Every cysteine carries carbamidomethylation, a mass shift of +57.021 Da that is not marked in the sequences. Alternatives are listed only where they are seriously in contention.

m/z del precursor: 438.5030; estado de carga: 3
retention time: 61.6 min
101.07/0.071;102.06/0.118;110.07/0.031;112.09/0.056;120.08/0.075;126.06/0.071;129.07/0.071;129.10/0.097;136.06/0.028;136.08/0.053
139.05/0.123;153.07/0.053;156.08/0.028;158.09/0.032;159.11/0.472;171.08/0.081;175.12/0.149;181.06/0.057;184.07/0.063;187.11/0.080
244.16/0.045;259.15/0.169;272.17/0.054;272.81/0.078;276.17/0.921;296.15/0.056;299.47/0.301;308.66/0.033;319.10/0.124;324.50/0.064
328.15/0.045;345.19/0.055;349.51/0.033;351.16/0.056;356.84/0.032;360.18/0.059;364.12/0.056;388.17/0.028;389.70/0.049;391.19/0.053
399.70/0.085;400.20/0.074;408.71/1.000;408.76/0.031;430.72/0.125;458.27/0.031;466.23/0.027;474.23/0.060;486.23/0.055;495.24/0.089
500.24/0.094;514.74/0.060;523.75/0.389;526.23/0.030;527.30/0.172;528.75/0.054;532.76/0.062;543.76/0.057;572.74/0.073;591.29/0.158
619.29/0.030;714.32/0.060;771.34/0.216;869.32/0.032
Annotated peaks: 101.07 a2+, 102.06 imm. E, 112.09 imm. R-NH3, 120.08 imm. F, 129.07 b2+, 158.09 y1-NH3+, 175.12 y1+, 276.17 y2+, 391.19 y3+, 474.23 y4-H3PO4+, 572.74 y9-H3PO4++
Top hit: AGET(ph)RFT(ph)DTR
Confidence: firm, 99%
Chemical formula: C47H78N16O24P2; Theoretical neutral mass: 1312.4850 Da; Precursor mass error: +1.6 ppm; Share of listed intensity explained: 23%; Bond coverage: 4 of 9; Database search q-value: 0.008; Taxon: Homo sapiens; Neutral mass: 1312.487 Da; Stretches of unproven order: A1-G2, E3-T7

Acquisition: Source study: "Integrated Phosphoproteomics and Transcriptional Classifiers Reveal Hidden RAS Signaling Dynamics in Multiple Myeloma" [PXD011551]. The biological source of the sample is Homo sapiens. Recorded for this sample: health: multiple myeloma; strain: MM.1S; extract: phosphopeptide enrichment (Fe3+-IMAC). The proteins had been digested by trypsin. Instrument used: Q Exactive Plus. Fragmentation used: HCD.